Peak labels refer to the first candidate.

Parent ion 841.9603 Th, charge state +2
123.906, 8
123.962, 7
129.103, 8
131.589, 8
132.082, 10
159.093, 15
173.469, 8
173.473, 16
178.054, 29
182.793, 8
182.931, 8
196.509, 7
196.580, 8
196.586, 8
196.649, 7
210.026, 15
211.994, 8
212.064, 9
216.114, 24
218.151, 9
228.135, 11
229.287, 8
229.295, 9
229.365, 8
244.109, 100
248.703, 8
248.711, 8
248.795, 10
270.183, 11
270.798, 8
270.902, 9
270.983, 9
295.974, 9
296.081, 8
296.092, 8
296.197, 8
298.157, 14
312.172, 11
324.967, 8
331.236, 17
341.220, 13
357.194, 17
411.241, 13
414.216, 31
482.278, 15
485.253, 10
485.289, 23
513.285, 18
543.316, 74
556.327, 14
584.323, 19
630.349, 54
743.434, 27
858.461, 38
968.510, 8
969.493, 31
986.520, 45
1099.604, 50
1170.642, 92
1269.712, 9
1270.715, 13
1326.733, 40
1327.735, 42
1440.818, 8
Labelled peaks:
| m/z | ion |
|---|---|
| 244.11 | b(2) |
| 1170.64 | y(11) |
| 543.32 | y(5) |
| 630.35 | y(6) |
| 1099.60 | y(10) |
| 986.52 | y(9) |
| 1327.74 | y(13) 13C |
| 1326.73 | y(13) |
| 858.46 | y(8) |
| 414.22 | b(4) |
| 969.49 | y(9)-17 |
| 743.43 | y(7) |
| 216.11 | a(2) |
| 485.29 | a(5) |
| 584.32 | b(6) |
| 513.29 | b(5) |
| 357.19 | b(3) |
| 331.24 | y(3) |
| 159.09 | Imm-W |
| 556.33 | a(6) |
| 1270.72 | y(12) 13C |
| 341.22 | int LGVA |
| 270.18 | int LGV |
| 228.14 | int GVA |
| 485.25 | y(9)-17(2+) |
| 218.15 | y(2) |
| 1269.71 | y(12) |
| 968.51 | y(9)-18 |
| 129.10 | y(1)-18 |
Suggested sequence: GWLGVAIQDISPDLAK
ID confidence: confident, 99%
Alternative assignments: none
Mods: none; Formula: C77H123N19O23; Monoisotopic mass: 1681.9039 Da; Precursor mass error: +1.3 ppm; Matched intensity: 72%; Backbone bonds with an ion: 12 of 15; Source protein: Probable periplasmic serine endoprotease DegP-like (degP, Q1Q2D9)

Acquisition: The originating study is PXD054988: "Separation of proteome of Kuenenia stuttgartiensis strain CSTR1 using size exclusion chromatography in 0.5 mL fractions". The sample was prepared from Candidatus Kuenenia stuttgartensis. The sample: run type: fraction series; strain: CSTR1; material: cell extract; extract: size exclusion fraction F18 (0.5 mL); fraction: F18. Protein cleavage by trypsin. Spectra were recorded on Orbitrap Fusion using HCD fragmentation.